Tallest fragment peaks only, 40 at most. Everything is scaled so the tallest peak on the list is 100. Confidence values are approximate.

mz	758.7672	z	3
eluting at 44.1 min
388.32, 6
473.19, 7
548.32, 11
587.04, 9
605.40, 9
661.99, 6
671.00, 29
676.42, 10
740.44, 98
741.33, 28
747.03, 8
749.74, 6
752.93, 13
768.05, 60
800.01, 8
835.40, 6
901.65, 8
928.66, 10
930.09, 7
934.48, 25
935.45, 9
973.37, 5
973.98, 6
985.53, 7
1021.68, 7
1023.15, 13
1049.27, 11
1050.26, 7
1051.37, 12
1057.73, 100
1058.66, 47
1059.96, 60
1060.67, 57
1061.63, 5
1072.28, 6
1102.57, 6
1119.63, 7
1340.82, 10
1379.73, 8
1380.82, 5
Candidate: [+304.2071]-NSVAGSNPAK[+304.2071]PGLGSPGR (99%)
PTMs: a TMTpro tag on the N-terminus and a TMTpro tag on K10; Chemical formula: C85[13C]14H166N26[15N]4O30; Calculated monoisotopic mass: 2273.2737 Da; Intensity explained: 48%; Cleavages seen: 8 of 17; From protein: Ankyrin repeat and LEM domain-containing protein 2 (ANKLE2, Q86XL3); Precursor neutral mass: 2273.280 Da; Order not fixed by the main ion series: S2-V3, G5-N7, P8-A9, P11-L13, S15-R18
Ion assignments:
473.19 → y5
740.44 → y8
587.04 → y9 2+
1340.82 → y11
671.00 → y11 2+
800.01 → y14 2+
835.40 → y15 2+
928.66 → y17 2+
605.40 → b3
676.42 → b4
934.48 → b7
1102.57 → b9
768.05 → b10 2+
901.65 → b13 2+
930.09 → b14 2+
661.99 → y11-H2O 2+
752.93 → parent-H2O 3+
741.33 → y8 iso1
935.45 → b7 iso1

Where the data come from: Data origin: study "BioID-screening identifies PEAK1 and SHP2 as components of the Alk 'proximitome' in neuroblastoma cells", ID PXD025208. The sample analysed here came from Homo sapiens. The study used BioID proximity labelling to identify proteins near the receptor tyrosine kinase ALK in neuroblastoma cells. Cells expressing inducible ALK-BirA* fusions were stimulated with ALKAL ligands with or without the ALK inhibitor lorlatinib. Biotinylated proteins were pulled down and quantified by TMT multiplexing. Sample details: strain: neuroblastoma cell line expressing inducible ALK-BirA*; material: cells; extract: streptavidin pull-down of biotinylated proteins. Peptides were produced with trypsin as the protease. Measured on Orbitrap Fusion Lumos (CID). The fragment scans are low resolution (about ±0.5 m/z).